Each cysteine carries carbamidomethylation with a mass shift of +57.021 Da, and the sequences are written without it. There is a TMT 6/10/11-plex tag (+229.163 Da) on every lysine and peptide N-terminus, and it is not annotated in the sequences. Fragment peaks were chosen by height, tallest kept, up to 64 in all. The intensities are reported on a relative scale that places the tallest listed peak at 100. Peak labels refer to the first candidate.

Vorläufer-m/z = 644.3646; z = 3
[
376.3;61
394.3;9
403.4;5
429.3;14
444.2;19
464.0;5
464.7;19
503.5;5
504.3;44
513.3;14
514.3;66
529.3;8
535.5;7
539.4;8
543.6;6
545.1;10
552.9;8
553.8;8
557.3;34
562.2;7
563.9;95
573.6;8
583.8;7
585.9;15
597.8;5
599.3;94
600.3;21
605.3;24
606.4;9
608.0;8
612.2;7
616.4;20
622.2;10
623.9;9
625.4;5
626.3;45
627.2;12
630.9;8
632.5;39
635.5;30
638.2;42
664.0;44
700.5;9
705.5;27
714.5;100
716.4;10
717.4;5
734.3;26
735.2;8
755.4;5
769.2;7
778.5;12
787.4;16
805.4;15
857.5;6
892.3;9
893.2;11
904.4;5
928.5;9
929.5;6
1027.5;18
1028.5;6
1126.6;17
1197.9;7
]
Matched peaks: y1 +K (376.3), y2 +Q (504.3), y3 +T (605.3), y4 +E (734.3), y5 +A (805.4), y5^2+ (403.4), y6 +V (904.4), y9^2+ +AAV (573.6), b3 +AN[Deamidated]E (545.1), b6 +QLA (857.5), b7 +A (928.5), b7^2+ (464.7), b8 +V (1027.5), b8^2+ (514.3), b9 +V (1126.6), b9^2+ (563.9), b10^2+ +A (599.3), b11^2+ +E (664.0), b12^2+ +T (714.5), b13^2+ +Q (778.5), y4-18 (716.4), y5-18 (787.4), b12-18^2+ (705.5), p-18^3+ (638.2), y3 13C (606.4), y4 13C (735.2), b7 13C (929.5), b8 13C (1028.5)
Candidates, best first:
1. AN[Deamidated]EQLAAVVAETQK (prob. 90%)
2. ANEQ[Deamidated]LAAVVAETQK (prob. 5%)
The doubt is over which residue is modified.
Formula: C78[13C]8H145N19[15N]2O28
Theoretical neutral mass: 1930.0777 Da
Error: -3.0 ppm
Source protein: Arginase-1 (Arg1, P07824)
Residues: 76-89
Neutral mass: 1930.072 Da
Residues whose order the peaks leave open: A1-E3, Q4-L5

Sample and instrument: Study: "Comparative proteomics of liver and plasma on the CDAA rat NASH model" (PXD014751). The analysed material came from Rattus norvegicus. Recorded for this sample: strain: Han Wistar (RjHan:WI); time: 12 weeks on diet; diet: CDAA and CSAA animals mixed in one TMT plex. Proteolysis: trypsin. The mass spectrometer used was Orbitrap Fusion Lumos, with CID as the fragmentation method. Low-resolution MS/MS; allow 0.5 m/z on fragment masses.